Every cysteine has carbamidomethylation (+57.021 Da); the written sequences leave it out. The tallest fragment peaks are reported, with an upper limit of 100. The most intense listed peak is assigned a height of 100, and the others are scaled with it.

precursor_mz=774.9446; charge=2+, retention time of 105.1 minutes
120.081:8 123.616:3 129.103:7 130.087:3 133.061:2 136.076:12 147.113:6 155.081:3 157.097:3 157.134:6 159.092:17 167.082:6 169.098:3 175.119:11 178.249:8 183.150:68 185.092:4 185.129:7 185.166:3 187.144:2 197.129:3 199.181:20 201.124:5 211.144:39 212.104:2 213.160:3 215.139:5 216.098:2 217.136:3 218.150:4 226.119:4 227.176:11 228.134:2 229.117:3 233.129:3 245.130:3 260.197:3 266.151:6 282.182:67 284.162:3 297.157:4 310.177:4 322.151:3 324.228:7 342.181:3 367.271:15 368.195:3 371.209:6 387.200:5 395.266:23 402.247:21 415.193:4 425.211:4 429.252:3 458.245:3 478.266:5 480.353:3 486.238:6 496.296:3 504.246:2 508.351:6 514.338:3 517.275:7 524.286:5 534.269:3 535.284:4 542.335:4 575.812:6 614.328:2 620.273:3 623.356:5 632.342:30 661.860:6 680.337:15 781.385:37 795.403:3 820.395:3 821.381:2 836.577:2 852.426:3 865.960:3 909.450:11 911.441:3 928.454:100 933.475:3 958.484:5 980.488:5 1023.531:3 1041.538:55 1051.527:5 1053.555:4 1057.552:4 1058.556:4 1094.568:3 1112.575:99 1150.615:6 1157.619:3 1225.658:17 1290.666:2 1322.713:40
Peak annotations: 120.081: imm. F, 136.076: imm. Y, 157.134: int(IA-CO), 175.119: y1, 183.150: int(LP-CO), 185.129: int(IA), 199.181: a2, 211.144: int(LP), 227.176: b2, 228.134: int(QV), 282.182: int(PIA), 324.228: b3, 395.266: int(LPIA), 402.247: y3, 480.353: a5, 508.351: b5, 517.275: y4, 542.335: int(PIAIF), 661.860: y11++, 680.337: y5, 781.385: y6, 928.454: y7, 1023.531: y8-H2O, 1041.538: y8, 1094.568: y9-H2O, 1112.575: y9, 1225.658: y10, 1322.713: y11
Peptide: ILPIAIFTYDQVR
Assignment confidence: firm
Mass error: +2.2 ppm | Matched intensity: 68% | Cleavages seen: 10 of 12 | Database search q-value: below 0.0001 | Precursor neutral mass: 1547.875 Da

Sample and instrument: The sample was sourced from Moorella thermoacetica ATCC 39073. Proteomics of the Moorella thermoacetica-CdS photosynthetic biohybrid system, aiming to clarify electron transport, CO2 fixation and energy production. Recorded for this sample: strain: ATCC 39073. The sample was digested using trypsin. Data were collected with HCD fragmentation on Orbitrap Fusion Lumos.